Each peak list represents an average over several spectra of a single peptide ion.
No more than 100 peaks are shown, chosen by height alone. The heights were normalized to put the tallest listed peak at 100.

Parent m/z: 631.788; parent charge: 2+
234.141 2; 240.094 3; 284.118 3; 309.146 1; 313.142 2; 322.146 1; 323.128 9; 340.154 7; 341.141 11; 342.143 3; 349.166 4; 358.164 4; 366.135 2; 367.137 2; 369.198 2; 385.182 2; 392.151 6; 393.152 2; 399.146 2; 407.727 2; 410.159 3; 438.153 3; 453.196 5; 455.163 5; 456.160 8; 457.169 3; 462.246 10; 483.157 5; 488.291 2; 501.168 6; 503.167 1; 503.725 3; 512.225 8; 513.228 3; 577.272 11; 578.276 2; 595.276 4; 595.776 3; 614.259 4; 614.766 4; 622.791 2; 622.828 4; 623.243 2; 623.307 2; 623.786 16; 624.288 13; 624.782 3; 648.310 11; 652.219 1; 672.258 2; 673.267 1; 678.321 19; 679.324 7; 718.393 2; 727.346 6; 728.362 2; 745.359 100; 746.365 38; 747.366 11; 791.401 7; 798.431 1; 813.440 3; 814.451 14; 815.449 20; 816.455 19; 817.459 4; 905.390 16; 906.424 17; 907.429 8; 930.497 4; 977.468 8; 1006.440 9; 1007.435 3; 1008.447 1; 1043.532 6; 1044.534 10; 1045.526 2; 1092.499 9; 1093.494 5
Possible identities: {"QQTC(cam)PADLDSK": "confident"}
PTMs: carbamidomethylation on C4; Elemental formula: C50H83N15O21S; Cleavages seen: 8 of 10
Ions assigned: y7 745.36 | y7 M+1 746.37 | y8 905.39 | y5 577.27 | y7 M+2 747.37 | y6 648.31 | b3-NH3 341.14 | y4 462.25 | y9 1006.44 | internal-PADLD 512.23 | b3-H2O 340.15 | b4-NH3 501.17 | y7-H2O 727.35 | y8^2 453.20 | y3 349.17 | b3 358.16 | b2-NH3 240.09 | internal-PAD 284.12 | internal-PADLD M+1 513.23 | y9^2 503.73 | b3-NH3 M+1 342.14 | y9 M+1 1007.44 | y5 M+1 578.28 | y2 234.14 | y9 M+2 1008.45

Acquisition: The sample under study is from Zea mays. The spectra were recorded with CID fragmentation.